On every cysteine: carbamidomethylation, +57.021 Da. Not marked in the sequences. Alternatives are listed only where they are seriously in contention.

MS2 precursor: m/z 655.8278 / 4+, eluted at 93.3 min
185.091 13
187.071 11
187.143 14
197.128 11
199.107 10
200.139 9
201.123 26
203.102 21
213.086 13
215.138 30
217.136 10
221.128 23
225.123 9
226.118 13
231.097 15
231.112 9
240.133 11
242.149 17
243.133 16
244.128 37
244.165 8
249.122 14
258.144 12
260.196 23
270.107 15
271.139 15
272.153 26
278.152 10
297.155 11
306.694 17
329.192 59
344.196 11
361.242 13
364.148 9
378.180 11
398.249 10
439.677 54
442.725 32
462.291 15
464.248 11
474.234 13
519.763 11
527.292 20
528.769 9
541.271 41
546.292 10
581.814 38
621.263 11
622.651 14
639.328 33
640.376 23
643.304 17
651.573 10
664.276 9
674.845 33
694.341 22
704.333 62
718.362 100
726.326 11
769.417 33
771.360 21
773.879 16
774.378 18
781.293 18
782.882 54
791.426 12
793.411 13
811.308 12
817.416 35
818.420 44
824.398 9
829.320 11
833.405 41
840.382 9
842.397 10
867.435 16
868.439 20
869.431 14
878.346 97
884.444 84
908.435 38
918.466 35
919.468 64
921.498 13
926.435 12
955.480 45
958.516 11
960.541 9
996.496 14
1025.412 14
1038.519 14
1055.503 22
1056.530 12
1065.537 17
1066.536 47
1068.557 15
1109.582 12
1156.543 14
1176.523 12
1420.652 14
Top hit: LQRELEDATESADAMNREVTTLK
Probability correct: 0.99
Alternative assignments: none close
Chemical formula: C107H182N32O42S
Intensity explained: 34%
Source protein: Myosin-9 (MYH9, A0A671YF00)
Location: 1910-1932
Taxon: Sparus aurata
Observed mass: 2619.282 Da
Order taken from the database: L1-Q2, N16-V19, L22-K23
Interpreted peaks: 260.196 -> y2, 361.242 -> y3, 462.291 -> y4, 960.541 -> y8, 546.292 -> y9^2+, 581.814 -> y10^2+, 639.328 -> y11^2+, 674.845 -> y12^2+, 718.362 -> y13^2+, 782.882 -> y14^2+, 833.405 -> y15^2+, 926.435 -> y17^2+, 242.149 -> b2, 398.249 -> b3, 527.292 -> b4, 640.376 -> b5, 769.417 -> b6, 884.444 -> b7, 442.725 -> b7^2+, 955.480 -> b8, 1056.530 -> b9, 528.769 -> b9^2+, 773.879 -> y14-H2O^2+, 824.398 -> y15-H2O^2+, 225.123 -> b2-NH3, 1038.519 -> b9-H2O, 519.763 -> b9-H2O^2+, 651.573 -> prec-NH3^4+, 774.378 -> y14-H2O^2+ M+1
Probably co-isolated: SGVFTIYPDGPR, 2+, precursor 654.83. Ions: 244.128 -> b3, 329.192 -> y3, 541.271 -> y5, 704.333 -> y6, 817.416 -> y7, 918.466 -> y8, 1065.537 -> y9

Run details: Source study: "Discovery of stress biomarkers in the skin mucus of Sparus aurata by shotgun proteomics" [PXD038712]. The biological source of the sample is Sparus aurata. Protease used: trypsin. Mass spectrometer used: Q Exactive.